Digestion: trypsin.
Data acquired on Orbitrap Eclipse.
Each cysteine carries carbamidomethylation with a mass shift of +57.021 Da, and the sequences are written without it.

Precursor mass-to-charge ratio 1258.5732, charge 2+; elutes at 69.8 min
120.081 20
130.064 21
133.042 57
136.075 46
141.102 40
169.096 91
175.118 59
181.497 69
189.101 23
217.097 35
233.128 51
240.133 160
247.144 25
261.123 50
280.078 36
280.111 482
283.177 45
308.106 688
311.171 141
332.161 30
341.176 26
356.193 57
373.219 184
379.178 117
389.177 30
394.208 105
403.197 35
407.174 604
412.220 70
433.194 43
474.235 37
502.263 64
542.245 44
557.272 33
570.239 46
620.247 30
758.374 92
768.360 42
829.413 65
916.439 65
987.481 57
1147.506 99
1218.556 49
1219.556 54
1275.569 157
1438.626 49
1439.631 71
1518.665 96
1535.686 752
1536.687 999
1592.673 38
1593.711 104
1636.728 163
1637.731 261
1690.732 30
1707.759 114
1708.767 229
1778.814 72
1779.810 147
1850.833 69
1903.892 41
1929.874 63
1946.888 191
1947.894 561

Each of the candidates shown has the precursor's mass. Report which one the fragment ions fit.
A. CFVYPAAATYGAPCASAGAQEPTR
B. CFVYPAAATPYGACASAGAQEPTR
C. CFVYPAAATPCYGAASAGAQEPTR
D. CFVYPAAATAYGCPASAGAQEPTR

B, sequence CFVYPAAATPYGACASAGAQEPTR. Tally of matched b and y ions: 17 for A, 20 for B, 17 for C and 16 for D.

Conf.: 99%
Interpreted peaks: imm F = 120.08, a1+ = 133.04, imm Y = 136.08, int. PA-CO = 141.10, int. PA = 169.10, y1+ = 175.12, int. YP-CO = 233.13, int. PAA = 240.13, int. FV = 247.14, int. YP = 261.12, a2+ = 280.11, b2+ = 308.11, int. PAAA = 311.17, int. YPA = 332.16, y3-NH3+ = 356.19, y3+ = 373.22, a3+ = 379.18, int. YPAA = 403.20, b3+ = 407.17, int. PAAAT = 412.22, y4+ = 502.26, a4+ = 542.25, b4+ = 570.24, int. PYGACA = 620.25, y7+ = 758.37, y15++ = 768.36, y8+ = 829.41, y9+ = 916.44, y10+ = 987.48, y11+ = 1147.51, y12+ = 1218.56, y12+ isotope = 1219.56, y13+ = 1275.57, y14+ = 1438.63, y14+ isotope = 1439.63, y15-NH3+ = 1518.67, y15+ = 1535.69, y15+ isotope = 1536.69, y16+ = 1636.73, y16+ isotope = 1637.73, y17-NH3+ = 1690.73, y17+ = 1707.76, y17+ isotope = 1708.77, y18+ = 1778.81, y18+ isotope = 1779.81, y20-NH3+ = 1929.87, y20+ = 1946.89